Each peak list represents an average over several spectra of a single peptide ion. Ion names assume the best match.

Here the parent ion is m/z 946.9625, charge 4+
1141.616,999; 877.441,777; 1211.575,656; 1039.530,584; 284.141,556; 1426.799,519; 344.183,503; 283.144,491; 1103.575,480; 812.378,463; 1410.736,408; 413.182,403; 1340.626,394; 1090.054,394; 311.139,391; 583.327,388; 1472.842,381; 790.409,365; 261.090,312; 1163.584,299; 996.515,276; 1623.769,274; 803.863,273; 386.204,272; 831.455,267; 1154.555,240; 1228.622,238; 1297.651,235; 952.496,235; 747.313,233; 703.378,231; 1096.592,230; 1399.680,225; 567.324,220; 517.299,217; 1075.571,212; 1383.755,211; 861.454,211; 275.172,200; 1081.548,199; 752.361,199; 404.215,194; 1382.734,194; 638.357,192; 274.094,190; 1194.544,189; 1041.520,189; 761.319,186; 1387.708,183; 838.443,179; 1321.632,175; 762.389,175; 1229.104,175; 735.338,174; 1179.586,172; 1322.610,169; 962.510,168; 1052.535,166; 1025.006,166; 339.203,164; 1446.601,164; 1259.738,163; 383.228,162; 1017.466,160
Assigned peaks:
- 275.17: y2
- 404.22: y3
- 517.30: y4
- 703.38: y5
- 790.41: y6
- 877.44: y7
- 1154.56: y9
- 1211.58: y10
- 1340.63: y11
- 812.38: y13^2+
- 311.14: b2
- 752.36: b6
- 1179.59: b10
- 1025.01: b18^2+
- 1081.55: b19^2+
- 386.20: y3-H2O
- 1194.54: y10-NH3
- 1322.61: y11-H2O
- 803.86: y13-NH3^2+
- 735.34: b6-NH3
- 283.14: a2
- 413.18: internal PWE
- 747.31: internal PWEGNY
Peptide call: YFLDNVAGWILELDRGEGIPWEGNYSSWLEQK
Probability: 90%
Also possible: nothing close
Modifications: none; Elemental formula: C176H250N42O52; Calculated mass: 3783.8209 Da; Protein match: Energy-dependent translational throttle protein EttA (ettA, P0A9W3); Residues: 220-251; Species: Escherichia coli; Order not shown by the fragments: Y1-F2, L3-V6, A7-I10, L11-G18, P20-W21, N24-Y25, Q31-K32

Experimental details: Species of origin: Escherichia coli. MS/MS fragmentation: HCD.